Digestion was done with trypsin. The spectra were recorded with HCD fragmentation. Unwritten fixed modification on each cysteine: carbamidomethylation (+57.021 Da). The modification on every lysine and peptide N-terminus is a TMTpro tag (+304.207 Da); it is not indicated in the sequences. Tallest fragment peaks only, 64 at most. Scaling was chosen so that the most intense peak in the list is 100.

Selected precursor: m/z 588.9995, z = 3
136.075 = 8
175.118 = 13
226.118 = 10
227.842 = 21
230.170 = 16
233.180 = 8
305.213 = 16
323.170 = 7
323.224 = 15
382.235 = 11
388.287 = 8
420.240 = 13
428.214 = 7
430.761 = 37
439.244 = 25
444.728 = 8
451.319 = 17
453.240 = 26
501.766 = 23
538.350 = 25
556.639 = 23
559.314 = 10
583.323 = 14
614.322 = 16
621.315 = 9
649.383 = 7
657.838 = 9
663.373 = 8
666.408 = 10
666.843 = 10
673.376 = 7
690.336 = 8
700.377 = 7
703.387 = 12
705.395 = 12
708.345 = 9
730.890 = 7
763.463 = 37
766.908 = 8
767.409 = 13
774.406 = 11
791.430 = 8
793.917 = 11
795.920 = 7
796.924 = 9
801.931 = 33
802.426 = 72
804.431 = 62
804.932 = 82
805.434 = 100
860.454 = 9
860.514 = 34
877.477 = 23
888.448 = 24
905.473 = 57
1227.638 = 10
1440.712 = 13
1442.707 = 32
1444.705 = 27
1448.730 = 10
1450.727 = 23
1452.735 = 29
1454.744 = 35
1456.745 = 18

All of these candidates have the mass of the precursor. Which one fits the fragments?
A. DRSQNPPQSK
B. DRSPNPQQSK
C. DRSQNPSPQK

A
Matched b and y ion counts: 17 for A, 9 for B and 13 for C.

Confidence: 99%
Ion assignments: 305.213 -> cleaved tag, 323.170 -> int PPQ, 382.235 -> y4²⁺, 420.240 -> b1, 430.761 -> y5²⁺, 444.728 -> b5-NH3²⁺, 451.319 -> y1, 453.240 -> b5²⁺, 501.766 -> b6²⁺, 538.350 -> y2, 559.314 -> b2-NH3, 583.323 -> precursor-NH3³⁺, 614.322 -> b8²⁺, 649.383 -> y3-NH3, 657.838 -> b9²⁺, 663.373 -> b3, 666.408 -> y3, 673.376 -> y9²⁺, 763.463 -> y4, 774.406 -> b4-NH3, 791.430 -> b4, 860.514 -> y5, 877.477 -> a5, 888.448 -> b5-NH3, 905.473 -> b5, 1227.638 -> b8